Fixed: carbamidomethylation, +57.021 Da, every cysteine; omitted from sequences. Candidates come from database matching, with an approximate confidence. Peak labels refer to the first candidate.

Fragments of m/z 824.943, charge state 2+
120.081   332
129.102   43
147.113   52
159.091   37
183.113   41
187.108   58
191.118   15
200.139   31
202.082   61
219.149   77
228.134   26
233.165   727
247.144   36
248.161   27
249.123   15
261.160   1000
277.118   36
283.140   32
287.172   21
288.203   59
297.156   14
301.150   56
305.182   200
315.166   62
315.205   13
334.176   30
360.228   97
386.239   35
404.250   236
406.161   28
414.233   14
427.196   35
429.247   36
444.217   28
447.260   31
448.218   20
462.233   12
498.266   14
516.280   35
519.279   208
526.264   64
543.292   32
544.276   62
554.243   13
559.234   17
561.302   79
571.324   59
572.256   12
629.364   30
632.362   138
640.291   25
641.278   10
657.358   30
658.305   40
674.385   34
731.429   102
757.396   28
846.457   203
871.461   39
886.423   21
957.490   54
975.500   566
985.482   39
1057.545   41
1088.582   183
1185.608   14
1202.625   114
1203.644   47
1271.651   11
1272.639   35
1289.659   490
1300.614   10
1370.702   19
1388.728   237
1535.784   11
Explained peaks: 147.113 is y1+ +K, 248.161 is y2+ +T, 305.182 is y3+ +G, 404.250 is y4+ +V, 519.279 is y5+ +D, 632.362 is y6+ +I, 731.429 is y7+ +V, 846.457 is y8+ +D, 975.500 is y9+ +E, 1088.582 is y10+ +I, 1202.625 is y11+ +N, 1289.659 is y12+ +S, 1388.728 is y13+ +V, 1535.784 is y14+ +F, 261.160 is b2+ +IF, 360.228 is b3+ +V, 447.260 is b4+ +S, 561.302 is b5+ +N, 674.385 is b6+ +I, 129.102 is y1-H2O+, 287.172 is y3-H2O+, 386.239 is y4-H2O+, 957.490 is y9-H2O+, 1185.608 is y11-NH3+, 1271.651 is y12-H2O+, 1272.639 is y12-NH3+, 429.247 is b4-H2O+, 543.292 is b5-H2O+, 544.276 is b5-NH3+, 657.358 is b6-NH3+, 233.165 is a2+, 187.108 is int(VS), 200.139 is int(NI-CO), 202.082 is int(SN), 219.149 is int(FV-CO), 228.134 is int(NI), 247.144 is int(FV), 283.140 is int(VSN-H2O), 297.156 is int(SNI-H2O), 301.150 is int(VSN), 315.166 is int(SNI), 334.176 is int(FVS), 414.233 is int(VSNI), 448.218 is int(FVSN), 120.081 is imm(F)
Best match: IFVSNIEDVIDVGTK
Confidence: 0.99
Molecular formula: C74H121N17O25
Calculated mass: 1647.8720 Da
Explained intensity: 87%
Backbone bonds with an ion: 14 of 14
Taxon: Nitrososphaera viennensis
Observed mass: 1647.871 Da
Residues the ladder does not order: none

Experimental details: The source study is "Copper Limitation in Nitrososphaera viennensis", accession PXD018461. Material from Nitrososphaera viennensis EN76 was analysed. Proteins were subjected to digestion with trypsin. Mass spectrometer: Q Exactive Plus. The peak lists were processed by MaxQuant, which moves fragments of known charge to their 1+ m/z.